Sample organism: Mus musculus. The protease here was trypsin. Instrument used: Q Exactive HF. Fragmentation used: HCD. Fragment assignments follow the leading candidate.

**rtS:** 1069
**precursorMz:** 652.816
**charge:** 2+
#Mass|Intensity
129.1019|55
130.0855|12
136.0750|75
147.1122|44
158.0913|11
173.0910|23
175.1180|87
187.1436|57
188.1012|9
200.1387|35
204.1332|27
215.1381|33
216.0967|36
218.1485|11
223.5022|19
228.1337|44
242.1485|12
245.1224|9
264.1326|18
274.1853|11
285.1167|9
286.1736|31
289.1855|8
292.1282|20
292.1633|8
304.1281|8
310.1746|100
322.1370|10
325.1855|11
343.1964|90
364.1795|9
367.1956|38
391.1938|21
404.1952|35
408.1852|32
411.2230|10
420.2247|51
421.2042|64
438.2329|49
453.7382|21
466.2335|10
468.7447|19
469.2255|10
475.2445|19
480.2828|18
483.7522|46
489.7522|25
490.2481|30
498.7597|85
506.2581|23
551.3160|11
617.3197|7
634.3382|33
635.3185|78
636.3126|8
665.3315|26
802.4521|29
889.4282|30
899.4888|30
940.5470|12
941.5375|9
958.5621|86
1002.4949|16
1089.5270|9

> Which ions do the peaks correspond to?
136.0750 = immonium Y; 158.0913 = y1-NH3; 175.1180 = y1; 188.1012 = a2; 216.0967 = b2; 285.1167 = b3-H2O; 466.2335 = y3; 665.3315 = y5; 889.4282 = y7; 1002.4949 = y8; 1089.5270 = y9

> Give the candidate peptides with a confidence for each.
NTSLSHAQQYR
Confidence: 0.99

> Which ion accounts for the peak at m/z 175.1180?
m/z 175.1180 is assigned as y1, that is, the last residue (R), charge 1+.

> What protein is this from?
Battenin (Cln3, Q61124), residues 310 to 320.

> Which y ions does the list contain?
y1, y3, y5, y7, y8 and y9.

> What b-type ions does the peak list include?
b2.